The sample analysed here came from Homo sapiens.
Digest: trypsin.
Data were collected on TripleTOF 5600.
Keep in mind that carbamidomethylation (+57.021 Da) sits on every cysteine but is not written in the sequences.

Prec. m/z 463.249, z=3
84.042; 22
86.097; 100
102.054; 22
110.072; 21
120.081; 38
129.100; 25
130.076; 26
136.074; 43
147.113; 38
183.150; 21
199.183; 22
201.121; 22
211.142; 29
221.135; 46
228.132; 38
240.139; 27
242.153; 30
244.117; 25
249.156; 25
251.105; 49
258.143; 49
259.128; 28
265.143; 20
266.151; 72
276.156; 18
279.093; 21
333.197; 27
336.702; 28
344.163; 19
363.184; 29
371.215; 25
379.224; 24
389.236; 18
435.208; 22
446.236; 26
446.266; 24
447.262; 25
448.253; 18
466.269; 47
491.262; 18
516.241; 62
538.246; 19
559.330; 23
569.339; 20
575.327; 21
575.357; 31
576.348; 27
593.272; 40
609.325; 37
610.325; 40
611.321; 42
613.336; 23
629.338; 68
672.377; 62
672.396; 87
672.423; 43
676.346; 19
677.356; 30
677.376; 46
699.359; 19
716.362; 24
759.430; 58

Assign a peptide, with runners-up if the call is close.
{"YSPPAISPLVSEK": "99%"}

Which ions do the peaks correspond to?
- 86.097: imm(L/I)
- 136.074: imm(Y)
- 147.113: y1
- 251.105: b2
- 258.143: y2-H2O
- 259.128: y2-NH3
- 266.151: PPA internal
- 276.156: y2
- 336.702: y6(2+)
- 363.184: y3
- 371.215: y7-H2O(2+)
- 466.269: PPAIS internal
- 516.241: b5
- 569.339: y11(2+)
- 611.321: b6-H2O
- 629.338: b6
- 672.396: y6
- 716.362: b7
- 759.430: y7

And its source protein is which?
Ubiquitin carboxyl-terminal hydrolase 10 (USP10, Q14694), residues 364 to 376.

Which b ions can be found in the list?
b2, b5, b6 and b7.

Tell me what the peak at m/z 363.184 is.
For m/z 363.184, the assignment is y3: the last 3 residues (SEK), charge 1+.

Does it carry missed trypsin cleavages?
None present.